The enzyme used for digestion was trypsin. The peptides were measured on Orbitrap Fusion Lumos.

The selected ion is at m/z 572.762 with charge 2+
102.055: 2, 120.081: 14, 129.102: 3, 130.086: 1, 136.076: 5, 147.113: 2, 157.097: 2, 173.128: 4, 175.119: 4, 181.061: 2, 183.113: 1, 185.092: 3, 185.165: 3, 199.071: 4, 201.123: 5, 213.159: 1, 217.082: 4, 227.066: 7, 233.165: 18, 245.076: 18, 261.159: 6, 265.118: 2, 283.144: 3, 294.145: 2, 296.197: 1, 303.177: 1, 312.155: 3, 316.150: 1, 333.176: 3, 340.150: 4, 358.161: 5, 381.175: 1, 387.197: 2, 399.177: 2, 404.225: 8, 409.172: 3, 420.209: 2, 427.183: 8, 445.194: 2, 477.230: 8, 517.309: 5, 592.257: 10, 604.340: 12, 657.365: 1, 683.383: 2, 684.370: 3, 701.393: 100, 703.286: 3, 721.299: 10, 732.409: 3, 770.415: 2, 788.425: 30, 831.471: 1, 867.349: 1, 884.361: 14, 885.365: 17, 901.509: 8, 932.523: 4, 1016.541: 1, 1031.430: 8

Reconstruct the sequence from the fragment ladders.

From precursor m/z 572.762 and charge 2+, the neutral mass comes to 1143.509 Da.

y ions read from the C-terminal end; the starting point is water plus a proton (19.018):
y1 147.113: +128.095 = K
y? 333.176: +186.063 = a gap, perhaps W, or A + D, or E + G
y? 420.209: +87.033 = S
y? 477.230: +57.021 = G
y? 592.257: +115.027 = D
y? 721.299: +129.042 = E
y? 884.361: +163.062 = Y
y? 1031.430: +147.069 = F
From the final y ion to the full peptide (MH+): 113.09 = L/I

Result: LFYEDGS[186.063 Da]K, incomplete where a mass is shown. Each L may be isoleucine.

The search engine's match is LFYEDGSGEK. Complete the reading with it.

186.063 Da is GE, whose residues add up to 186.064.
Whole peptide: calculated 1143.508 Da, measured 1143.509.

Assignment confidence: 99%
Annotation: 233.165 [a2], 120.081 [imm(F)], 884.361 [y8], 721.299 [y7], 592.257 [y6], 477.230 [y5], 1031.430 [y9], 261.159 [b2], 136.076 [imm(Y)], 333.176 [y3], 703.286 [y7-18], 129.102 [y1-18], 147.113 [y1], 102.055 [imm(E)], 420.209 [y4], 316.150 [y3-17], 130.086 [y1-17]